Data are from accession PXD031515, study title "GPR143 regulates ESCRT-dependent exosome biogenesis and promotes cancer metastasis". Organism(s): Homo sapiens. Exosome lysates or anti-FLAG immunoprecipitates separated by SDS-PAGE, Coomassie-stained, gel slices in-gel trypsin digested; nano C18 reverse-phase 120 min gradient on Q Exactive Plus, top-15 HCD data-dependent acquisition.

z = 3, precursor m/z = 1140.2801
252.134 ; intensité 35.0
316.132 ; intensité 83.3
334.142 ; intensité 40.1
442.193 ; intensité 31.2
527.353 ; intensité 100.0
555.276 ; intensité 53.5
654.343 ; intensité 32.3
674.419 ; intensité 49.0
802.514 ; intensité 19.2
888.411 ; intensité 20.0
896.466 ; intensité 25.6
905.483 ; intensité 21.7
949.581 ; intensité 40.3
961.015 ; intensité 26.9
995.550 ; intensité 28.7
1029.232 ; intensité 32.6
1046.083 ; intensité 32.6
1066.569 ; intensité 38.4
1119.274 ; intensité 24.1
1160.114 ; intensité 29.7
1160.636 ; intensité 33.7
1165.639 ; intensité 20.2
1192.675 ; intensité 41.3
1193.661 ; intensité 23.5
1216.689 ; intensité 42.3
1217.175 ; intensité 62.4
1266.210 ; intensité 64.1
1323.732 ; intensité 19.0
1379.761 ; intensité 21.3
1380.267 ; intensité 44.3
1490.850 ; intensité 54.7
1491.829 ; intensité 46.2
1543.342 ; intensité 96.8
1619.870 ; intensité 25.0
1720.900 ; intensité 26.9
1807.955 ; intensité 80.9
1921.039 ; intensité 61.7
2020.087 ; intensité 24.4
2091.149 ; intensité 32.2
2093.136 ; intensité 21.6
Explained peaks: 527.35 = y5 | 1543.34 = y28++ | 316.13 = b3-H2O | 1807.96 = y16 | 1266.21 = y23++ | 1217.18 = y22++ iso1 | 1921.04 = y17 | 1490.85 = y13 | 555.28 = int. PTENI | 674.42 = y6 | 1491.83 = y13 iso1 | 1380.27 = y25++ iso1 | 1216.69 = y22++ | 1192.68 = y10 | 949.58 = y8 | 334.14 = b3 | 1046.08 = y19++ | 1029.23 = y28+++ | 654.34 = int. PTENIV | 2091.15 = y19 | 442.19 = int. PTEN | 1160.11 = y21++ | 961.02 = y17++ | 1720.90 = y15 | 1619.87 = y14 | 2020.09 = y18 | 1193.66 = y10 iso1 | 1379.76 = y25++ | 888.41 = b8 | 802.51 = y7
Ranking: {"VSM(ox)PTENIVLEVAVLSTEGQIQDFKFPLGIK": "very strong"}
PTMs: oxidation on M3 | Molecular formula: C155H252N36O48S | Cleavages seen: 17 of 30 | Protein match: Adhesion G protein-coupled receptor L2 (ADGRL2, O95490) | Measured neutral mass: 3417.818 Da